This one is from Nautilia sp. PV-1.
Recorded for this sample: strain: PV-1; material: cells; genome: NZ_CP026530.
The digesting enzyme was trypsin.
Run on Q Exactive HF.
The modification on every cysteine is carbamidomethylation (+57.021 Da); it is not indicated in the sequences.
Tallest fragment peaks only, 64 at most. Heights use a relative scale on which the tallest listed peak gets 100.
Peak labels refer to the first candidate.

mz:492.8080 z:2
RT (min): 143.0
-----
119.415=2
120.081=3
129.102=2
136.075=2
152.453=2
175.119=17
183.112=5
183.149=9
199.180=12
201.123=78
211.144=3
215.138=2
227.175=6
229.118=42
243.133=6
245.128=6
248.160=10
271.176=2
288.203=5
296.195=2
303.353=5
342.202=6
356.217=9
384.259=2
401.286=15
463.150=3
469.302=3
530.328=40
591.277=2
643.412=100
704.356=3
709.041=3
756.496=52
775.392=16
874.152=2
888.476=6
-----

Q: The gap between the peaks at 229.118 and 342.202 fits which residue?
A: The residue matching the gap of 113.084 is leucine or isoleucine (L/I), residue mass 113.084.

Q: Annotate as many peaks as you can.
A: [(175.119, "y1 +R"), (288.203, "y2 +I"), (401.286, "y3 +L"), (530.328, "y4 +E"), (643.412, "y5 +L"), (756.496, "y6 +I"), (229.118, "b2 +DL"), (342.202, "b3 +I"), (271.176, "y2-NH3"), (384.259, "y3-NH3"), (201.123, "a2"), (199.180, "int. LI-CO"), (215.138, "int. LE-CO"), (227.175, "int. LI"), (243.133, "int. LE"), (356.217, "int. ILE"), (469.302, "int. LILE")]

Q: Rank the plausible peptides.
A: DLILELIR (prob. 99%)

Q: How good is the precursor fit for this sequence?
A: Calculation gives m/z 492.8080, hence an error of -0.1 ppm.

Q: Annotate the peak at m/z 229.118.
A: Identity of m/z 229.118: b2 - the first 2 residues (DL), charge 1+.